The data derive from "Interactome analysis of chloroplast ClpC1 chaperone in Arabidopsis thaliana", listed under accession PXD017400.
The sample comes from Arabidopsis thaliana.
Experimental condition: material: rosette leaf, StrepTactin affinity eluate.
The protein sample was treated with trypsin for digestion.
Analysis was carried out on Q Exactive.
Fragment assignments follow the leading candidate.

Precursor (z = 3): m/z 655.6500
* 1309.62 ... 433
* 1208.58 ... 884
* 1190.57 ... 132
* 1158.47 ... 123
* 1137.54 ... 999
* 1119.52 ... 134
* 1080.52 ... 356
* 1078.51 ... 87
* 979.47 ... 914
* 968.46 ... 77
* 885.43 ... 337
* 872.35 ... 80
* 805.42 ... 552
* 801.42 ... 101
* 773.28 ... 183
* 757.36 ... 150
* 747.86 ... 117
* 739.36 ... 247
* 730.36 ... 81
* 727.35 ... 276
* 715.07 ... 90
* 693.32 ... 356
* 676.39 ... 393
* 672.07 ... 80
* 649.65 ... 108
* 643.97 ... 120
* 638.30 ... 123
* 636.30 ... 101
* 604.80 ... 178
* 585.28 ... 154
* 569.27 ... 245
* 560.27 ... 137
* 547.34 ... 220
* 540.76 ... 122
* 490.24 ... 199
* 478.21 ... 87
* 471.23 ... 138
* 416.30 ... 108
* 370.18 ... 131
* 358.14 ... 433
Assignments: b7-H2O^2 370.18, y3 416.30, b4 471.23, y7^2 490.24, y8^2 540.76, y4 547.34, y9-H2O^2 560.27, y9^2 569.27, b5 585.28, y10^2 604.80, b6-H2O 638.30, precursor-H2O^3 649.65, y5 676.39, b7-H2O 739.36, y13^2 747.86, b7 757.36, y6 805.42, b9 885.43, b10-H2O 968.46, y7 979.47, y8 1080.52, y9-H2O 1119.52, y9 1137.54, y10-H2O 1190.57, y10 1208.58, y11 1309.62
Plausible peptides:
1) GHYLNATAGTC(pam)EEMIKR (confidence 45%)
2) GHYLNATAGTC(pam)EEMLKR (confidence 45%)
Measured neutral mass: 1963.928 Da